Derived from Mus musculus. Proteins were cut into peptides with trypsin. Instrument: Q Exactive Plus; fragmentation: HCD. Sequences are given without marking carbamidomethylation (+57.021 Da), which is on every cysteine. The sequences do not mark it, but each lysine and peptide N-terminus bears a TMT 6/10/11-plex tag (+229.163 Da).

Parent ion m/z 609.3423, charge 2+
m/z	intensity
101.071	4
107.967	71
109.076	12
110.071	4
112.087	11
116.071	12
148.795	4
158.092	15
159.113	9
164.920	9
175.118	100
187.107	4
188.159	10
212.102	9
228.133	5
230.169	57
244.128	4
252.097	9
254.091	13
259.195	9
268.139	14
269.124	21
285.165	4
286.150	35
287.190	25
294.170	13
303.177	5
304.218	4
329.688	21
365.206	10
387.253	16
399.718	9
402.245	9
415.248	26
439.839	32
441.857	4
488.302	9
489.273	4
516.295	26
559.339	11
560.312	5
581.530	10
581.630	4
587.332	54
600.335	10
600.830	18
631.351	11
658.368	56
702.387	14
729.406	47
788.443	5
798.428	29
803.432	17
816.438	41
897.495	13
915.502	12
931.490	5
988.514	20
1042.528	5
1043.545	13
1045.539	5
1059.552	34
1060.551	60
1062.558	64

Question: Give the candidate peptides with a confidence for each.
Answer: GQTAAASVQR
Confidence: very strong, 99%

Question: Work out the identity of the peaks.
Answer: y1 +R 175.118 | y2 +Q 303.177 | y3 +V 402.245 | y4 +S 489.273 | y5 +A 560.312 | y6 +A 631.351 | y7 +A 702.387 | y8 +T 803.432 | y9 +Q 931.490 | b1 +G 287.190 | b2 +Q 415.248 | b3 +T 516.295 | b4 +A 587.332 | b5 +A 658.368 | b6 +A 729.406 | b7 +S 816.438 | b8 +V 915.502 | y1-NH3 158.092 | y2-H2O 285.165 | y2-NH3 286.150 | b7-H2O 798.428 | b8-H2O 897.495 | a1 259.195 | a2 387.253 | a3 488.302 | a4 559.339 | a7 788.443 | p-H2O++ 600.335 | p-NH3++ 600.830 | internal-SV-CO 159.113 | internal-SV 187.107 | internal-VQ 228.133 | internal-TAA 244.128 | Q immonium 101.071 | R-NH3 immonium 112.087 | cleaved tag 230.169